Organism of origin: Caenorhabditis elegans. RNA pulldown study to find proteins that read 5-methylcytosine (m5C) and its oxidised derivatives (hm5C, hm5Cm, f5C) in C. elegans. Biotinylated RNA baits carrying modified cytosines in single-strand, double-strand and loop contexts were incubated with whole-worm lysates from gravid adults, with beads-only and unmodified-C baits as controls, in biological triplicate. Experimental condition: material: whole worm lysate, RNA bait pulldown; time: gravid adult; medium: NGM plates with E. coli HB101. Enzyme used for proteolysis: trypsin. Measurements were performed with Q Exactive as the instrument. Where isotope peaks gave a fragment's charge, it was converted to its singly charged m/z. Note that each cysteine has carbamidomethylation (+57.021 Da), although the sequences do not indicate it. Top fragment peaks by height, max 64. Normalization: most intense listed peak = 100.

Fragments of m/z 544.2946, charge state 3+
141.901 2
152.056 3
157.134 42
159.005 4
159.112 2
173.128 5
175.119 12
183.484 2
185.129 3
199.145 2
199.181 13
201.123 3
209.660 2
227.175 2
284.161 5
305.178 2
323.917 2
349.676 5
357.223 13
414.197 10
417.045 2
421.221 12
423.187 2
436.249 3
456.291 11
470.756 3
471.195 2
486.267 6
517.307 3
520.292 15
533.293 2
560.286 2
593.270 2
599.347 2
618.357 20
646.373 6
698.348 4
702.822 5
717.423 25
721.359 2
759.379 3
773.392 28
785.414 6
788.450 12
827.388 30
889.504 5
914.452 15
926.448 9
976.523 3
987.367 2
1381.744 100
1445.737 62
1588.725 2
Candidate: RISELEGEVTTLQR
Reliability: secure, 99%
Organism: Caenorhabditis elegans
Order not fixed by the main ion series: R1-S3, E6-G7, T11-Q13
Fragment assignments: 717.423 = y6, 618.357 = y5, 914.452 = b8, 357.223 = b3, 175.119 = y1, 486.267 = b4, 785.414 = b7, 517.307 = y4, 599.347 = b5